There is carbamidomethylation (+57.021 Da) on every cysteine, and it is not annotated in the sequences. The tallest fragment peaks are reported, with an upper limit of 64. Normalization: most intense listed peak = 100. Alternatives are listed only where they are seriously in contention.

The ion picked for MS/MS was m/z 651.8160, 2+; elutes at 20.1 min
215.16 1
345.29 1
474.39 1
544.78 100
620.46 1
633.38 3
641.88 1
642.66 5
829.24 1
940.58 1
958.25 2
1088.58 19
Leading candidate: TIPEECVEPTK (prob. 90%)
PTMs: only the fixed ones
Calculated monoisotopic mass: 1301.6173 Da
Mass error: +0.1 ppm
Explained intensity: 93%
Bonds covered: 3 of 10
Precursor neutral mass: 1301.617 Da
Fragment ions:
215.16 1 b2
345.29 1 y3
474.39 1 y4
544.78 100 y9 2+
620.46 1 n/a
633.38 3 n/a
641.88 1 n/a
642.66 5 parent-H2O 2+
829.24 1 n/a
940.58 1 n/a
958.25 2 n/a
1088.58 19 y9

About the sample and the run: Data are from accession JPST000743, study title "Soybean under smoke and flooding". The sample: organism: Glycine max. Enzyme used for proteolysis: trypsin. Measurements were performed with LTQ Orbitrap as the instrument. Expect fragment mass errors of up to 0.5 m/z.